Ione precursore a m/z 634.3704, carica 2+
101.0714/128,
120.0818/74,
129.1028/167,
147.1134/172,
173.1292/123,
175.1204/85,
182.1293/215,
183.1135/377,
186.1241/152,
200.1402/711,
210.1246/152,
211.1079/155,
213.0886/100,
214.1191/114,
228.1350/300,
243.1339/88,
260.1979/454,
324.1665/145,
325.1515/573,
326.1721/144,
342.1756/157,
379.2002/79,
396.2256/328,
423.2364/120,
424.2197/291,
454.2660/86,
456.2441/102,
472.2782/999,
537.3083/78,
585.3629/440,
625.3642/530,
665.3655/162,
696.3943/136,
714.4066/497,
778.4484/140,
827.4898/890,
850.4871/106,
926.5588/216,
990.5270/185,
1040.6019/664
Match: QVNVLELPDLK
Confidence in the match: very strong, 99%
PTMs: none
Molecular formula: C57H98N14O18
Intensity explained: 87%
Cleavages seen: 8 of 10
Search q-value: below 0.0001
Protein match: Polyamine aminopropyltransferase (speE, A0A1M6L4E5)
Position in protein: 241-251
Precursor neutral mass: 1266.726 Da
Order not fixed by the main ion series: Q1-V2, P8-D9
Fragment ions: {"147.1134": "y1 +K", "260.1979": "y2 +L", "472.2782": "y4 +PD", "585.3629": "y5 +L", "714.4066": "y6 +E", "827.4898": "y7 +L", "926.5588": "y8 +V", "1040.6019": "y9 +N", "228.1350": "b2 +QV", "342.1756": "b3 +N", "129.1028": "y1-H2O", "454.2660": "y4-H2O", "696.3943": "y6-H2O", "210.1246": "b2-H2O", "211.1079": "b2-NH3", "324.1665": "b3-H2O", "325.1515": "b3-NH3", "423.2364": "b4-H2O", "424.2197": "b4-NH3", "537.3083": "b5-NH3", "665.3655": "b6-H2O", "778.4484": "b7-H2O", "990.5270": "b9-H2O", "101.0714": "a1", "200.1402": "a2", "625.3642": "precursor-H2O++", "186.1241": "int(VN-CO)", "213.0886": "int(PD)", "214.1191": "int(VN)", "243.1339": "int(LE)", "326.1721": "int(LPD)", "456.2441": "int(NVLE)"}

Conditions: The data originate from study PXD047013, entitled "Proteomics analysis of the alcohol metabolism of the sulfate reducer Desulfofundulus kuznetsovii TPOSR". In terms of species, the sample is from Desulfofundulus sp. TPOSR. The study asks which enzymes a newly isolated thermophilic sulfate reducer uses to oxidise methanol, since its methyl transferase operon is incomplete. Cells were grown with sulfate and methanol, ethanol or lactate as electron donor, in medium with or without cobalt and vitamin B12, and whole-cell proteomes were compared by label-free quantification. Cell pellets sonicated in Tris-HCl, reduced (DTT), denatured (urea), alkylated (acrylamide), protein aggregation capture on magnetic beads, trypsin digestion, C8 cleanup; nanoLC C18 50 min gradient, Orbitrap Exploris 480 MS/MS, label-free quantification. Conditions of this sample: strain: TPOSR (DSM 110707); genome: GCF_011393055.1; material: cells; treatment: lactate (20 mM) as electron donor; time: mid-exponential phase. Digest: trypsin. Precursors were fragmented using HCD; instrument: Orbitrap Exploris 480.